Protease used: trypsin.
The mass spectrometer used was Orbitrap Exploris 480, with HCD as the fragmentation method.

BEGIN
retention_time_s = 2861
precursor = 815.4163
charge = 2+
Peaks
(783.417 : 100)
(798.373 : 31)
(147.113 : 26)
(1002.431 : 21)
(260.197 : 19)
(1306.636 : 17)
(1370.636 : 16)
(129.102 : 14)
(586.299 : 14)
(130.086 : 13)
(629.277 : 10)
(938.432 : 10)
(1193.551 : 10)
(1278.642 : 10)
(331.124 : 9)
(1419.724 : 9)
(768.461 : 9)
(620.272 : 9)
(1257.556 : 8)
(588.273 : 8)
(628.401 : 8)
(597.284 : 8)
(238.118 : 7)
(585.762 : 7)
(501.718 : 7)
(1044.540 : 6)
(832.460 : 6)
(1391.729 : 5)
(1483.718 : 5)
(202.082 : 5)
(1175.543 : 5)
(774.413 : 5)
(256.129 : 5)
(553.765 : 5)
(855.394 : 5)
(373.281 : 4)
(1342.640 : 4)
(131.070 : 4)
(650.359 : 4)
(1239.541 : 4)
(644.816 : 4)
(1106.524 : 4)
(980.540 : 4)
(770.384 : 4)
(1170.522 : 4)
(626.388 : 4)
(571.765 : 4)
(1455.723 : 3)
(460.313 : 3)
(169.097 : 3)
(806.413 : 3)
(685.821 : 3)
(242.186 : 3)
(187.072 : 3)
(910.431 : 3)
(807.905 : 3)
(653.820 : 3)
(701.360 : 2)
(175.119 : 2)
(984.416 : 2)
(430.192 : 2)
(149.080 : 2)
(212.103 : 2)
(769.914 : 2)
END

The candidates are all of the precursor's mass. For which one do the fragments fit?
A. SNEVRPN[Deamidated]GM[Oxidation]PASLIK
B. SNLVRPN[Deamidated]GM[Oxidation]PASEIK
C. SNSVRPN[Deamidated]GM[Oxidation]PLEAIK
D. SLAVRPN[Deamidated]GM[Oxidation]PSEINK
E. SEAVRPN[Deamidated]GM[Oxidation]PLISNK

SNEVRPN[Deamidated]GM[Oxidation]PASLIK, labeled A. b and y ions matched in the spectrum: 23 for A, 6 for B, 6 for C, 2 for D and 2 for E.

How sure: confident
Annotation: y(1) = 147.113; y(2) = 260.197; y(3) = 373.281; y(4) = 460.313; y(6) = 628.401; y(8) = 832.460; y(10) = 1044.540; y(12)^2+ = 650.359; b(2) = 202.082; b(3) = 331.124; b(4) = 430.192; b(5) = 586.299; b(7) = 798.373; b(8) = 855.394; b(9) = 1002.431; b(9)^2+ = 501.718; b(11) = 1170.522; b(11)^2+ = 585.762; b(12) = 1257.556; b(12)^2+ = 629.277; b(13) = 1370.636; b(13)^2+ = 685.821; b(14) = 1483.718; y(1)-H2O = 129.102; y(1)-NH3 = 130.086; y(2)-H2O = 242.186; y(8)-CH4SO = 768.461; y(10)-CH4SO = 980.540; b(9)-CH4SO = 938.432; b(9)-H2O = 984.416; b(11)-CH4SO = 1106.524; b(12)-CH4SO = 1193.551; b(12)-H2O = 1239.541; b(12)-H2O^2+ = 620.272; b(13)-CH4SO = 1306.636; b(14)-CH4SO = 1419.724; a(13) = 1342.640; a(14) = 1455.723; parent-CH4SO^2+ = 783.417; parent-H2O^2+ = 806.413; PA internal = 169.097; PAS-H2O internal = 238.118; PAS internal = 256.129